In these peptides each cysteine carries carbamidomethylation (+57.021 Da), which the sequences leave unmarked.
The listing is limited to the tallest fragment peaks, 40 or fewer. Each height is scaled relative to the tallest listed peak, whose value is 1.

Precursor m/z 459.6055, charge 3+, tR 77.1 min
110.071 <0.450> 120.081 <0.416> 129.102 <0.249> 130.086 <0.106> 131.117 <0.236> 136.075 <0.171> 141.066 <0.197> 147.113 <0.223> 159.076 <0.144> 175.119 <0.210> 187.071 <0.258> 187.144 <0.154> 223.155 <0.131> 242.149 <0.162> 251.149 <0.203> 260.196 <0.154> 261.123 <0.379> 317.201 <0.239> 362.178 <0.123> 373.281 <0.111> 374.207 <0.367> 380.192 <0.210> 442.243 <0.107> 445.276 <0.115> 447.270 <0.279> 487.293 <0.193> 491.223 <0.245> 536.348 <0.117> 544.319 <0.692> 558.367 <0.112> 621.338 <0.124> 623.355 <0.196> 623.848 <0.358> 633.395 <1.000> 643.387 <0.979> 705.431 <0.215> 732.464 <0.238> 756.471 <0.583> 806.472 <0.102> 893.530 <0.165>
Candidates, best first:
- LQELHIVGAQLR, 0.99
Elemental formula: C61H105N19O17
Theoretical neutral mass: 1375.7936 Da
Precursor mass error: +0.8 ppm
Bonds covered: 7 of 11
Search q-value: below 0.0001
Protein's organism: Mus musculus
Residues the ladder does not order: L1-Q2, E3-L4, A9-L11
Annotated peaks:
643.39	y6
544.32	y5
756.47	y7
110.07	imm. H
623.85	y11-NH3++
447.27	y8++
175.12	y1
380.19	int ELH
251.15	int LH
623.36	y11-H2O++
487.29	y4
893.53	y8
242.15	b2
223.16	int LH-CO
621.34	b5
362.18	int ELH-H2O

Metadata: Organisms in this study: Mus musculus and Rattus norvegicus. Multi-epitope affinity purifications with many antibodies against synaptic proteins, using solubilized mouse brain membranes, were analysed by label-free MS to map trans-synaptic protein networks; IgG and target-knockout APs serve as negative controls. Knockdown of the tetraspanin T178B in cultured neurons tested its role in the Neurexin-T178-PTPR core module. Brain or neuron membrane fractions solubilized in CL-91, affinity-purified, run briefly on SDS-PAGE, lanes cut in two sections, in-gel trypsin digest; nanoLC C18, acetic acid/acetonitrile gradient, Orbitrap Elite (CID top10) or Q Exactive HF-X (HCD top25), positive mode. enzyme=trypsin. Fragmentation used: HCD.